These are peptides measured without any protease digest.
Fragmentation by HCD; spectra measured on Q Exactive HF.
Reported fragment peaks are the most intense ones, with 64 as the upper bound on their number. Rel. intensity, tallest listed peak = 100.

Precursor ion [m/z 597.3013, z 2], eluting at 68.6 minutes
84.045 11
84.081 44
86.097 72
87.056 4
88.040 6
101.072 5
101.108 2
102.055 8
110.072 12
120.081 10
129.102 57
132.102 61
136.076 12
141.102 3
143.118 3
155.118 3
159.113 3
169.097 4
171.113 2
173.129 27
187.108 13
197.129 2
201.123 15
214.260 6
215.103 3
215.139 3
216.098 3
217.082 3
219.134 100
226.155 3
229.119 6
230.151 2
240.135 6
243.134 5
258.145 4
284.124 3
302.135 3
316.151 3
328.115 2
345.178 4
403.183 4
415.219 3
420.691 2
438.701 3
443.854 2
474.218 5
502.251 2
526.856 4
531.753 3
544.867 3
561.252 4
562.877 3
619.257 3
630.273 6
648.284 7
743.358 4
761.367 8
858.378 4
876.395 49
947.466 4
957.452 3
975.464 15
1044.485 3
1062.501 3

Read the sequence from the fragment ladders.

Given a precursor m/z of 597.3013 and a charge of 2+, the neutral mass equals 1192.588 Da.

b series (read from the N-terminus; start 1.007, a proton):
b2 258.145: +257.138 = a gap consistent with E + K, or R + T
b3 345.178: +87.033 = S
b4 474.218: +129.040 = E
b5 561.252: +87.034 = S
b6 648.284: +87.032 = S
b7 761.367: +113.083 = L/I
b8 876.395: +115.028 = D
b9 975.464: +99.069 = V
b10 1062.501: +87.037 = S
MH+ - H2O - last b ion: 113.08 = L/I

Result: [257.138]SESSLDVSL, incomplete where a mass is shown. L is written for L/I.

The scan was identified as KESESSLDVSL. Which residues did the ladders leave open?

Gap 257.138 -> KE (257.138)
Total: 1192.582 Da calculated, 1192.588 Da from the precursor.

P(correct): 99%
Fragment annotation: 219.134 (y(2)), 86.097 (L/I immonium), 132.102 (y(1)), 876.395 (b(8)), 84.081 (K-17 immonium), 975.464 (b(9)), 201.123 (y(2)-18), 187.108 (int VS), 84.045 (E-18 immonium), 102.055 (E immonium), 761.367 (b(7)), 648.284 (b(6)), 229.119 (int LD), 240.135 (b(2)-18), 88.040 (D immonium), 630.273 (b(6)-18), 474.218 (b(4)), 403.183 (int SSLD), 858.378 (b(8)-18), 561.252 (b(5)), 743.358 (b(7)-18), 258.145 (b(2)), 345.178 (b(3)), 947.466 (a(9)), 169.097 (int VS-18), 957.452 (b(9)-18), 302.135 (int DVS), 316.151 (int SLD), 1062.501 (b(10)), 284.124 (int DVS-18), 159.113 (int VS-28), 215.103 (int DV), 438.701 (b(8)^2), 415.219 (y(4)-18), 1044.485 (b(10)-18), 217.082 (int ES), 531.753 (b(10)^2), 230.151 (a(2)), 101.108 (a(1))